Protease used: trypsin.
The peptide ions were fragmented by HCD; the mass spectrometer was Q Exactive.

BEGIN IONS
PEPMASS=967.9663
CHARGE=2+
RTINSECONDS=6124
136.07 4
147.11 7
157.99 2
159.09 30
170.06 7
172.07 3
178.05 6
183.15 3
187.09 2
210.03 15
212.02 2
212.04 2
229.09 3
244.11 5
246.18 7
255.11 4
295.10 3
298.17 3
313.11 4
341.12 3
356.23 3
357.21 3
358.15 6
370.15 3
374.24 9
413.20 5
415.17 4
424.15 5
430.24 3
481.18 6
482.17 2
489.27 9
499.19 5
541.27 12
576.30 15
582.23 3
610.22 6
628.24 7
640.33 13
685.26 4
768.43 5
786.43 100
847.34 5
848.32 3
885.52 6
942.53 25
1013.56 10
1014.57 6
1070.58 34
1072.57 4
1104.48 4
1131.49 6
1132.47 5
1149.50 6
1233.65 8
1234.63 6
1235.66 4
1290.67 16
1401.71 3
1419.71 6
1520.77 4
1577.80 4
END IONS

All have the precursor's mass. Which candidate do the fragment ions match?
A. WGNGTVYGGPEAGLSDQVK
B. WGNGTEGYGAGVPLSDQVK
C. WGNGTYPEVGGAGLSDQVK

B - WGNGTEGYGAGVPLSDQVK.

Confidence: 99%
Fragment ions:
mz,ion
136.07,imm(Y)
147.11,y1
159.09,imm(W)
172.07,internal-GN
229.09,internal-GNG
244.11,b2
246.18,y2
298.17,internal-PLS
341.12,b3-NH3
356.23,y3-H2O
357.21,y3-NH3
358.15,b3
374.24,y3
413.20,internal-PLSD
415.17,b4
489.27,y4
499.19,b5-NH3
541.27,internal-PLSDQ
576.30,y5
628.24,b6-NH3
640.33,internal-PLSDQV
685.26,b7-NH3
768.43,y7-H2O
786.43,y7
847.34,b8-H2O
848.32,b8-NH3
885.52,y8
942.53,y9
1013.56,y10
1070.58,y11
1131.49,b12-H2O
1132.47,b12-NH3
1149.50,b12
1233.65,y12
1290.67,y13
1401.71,y14-H2O
1419.71,y14
1520.77,y15
1577.80,y16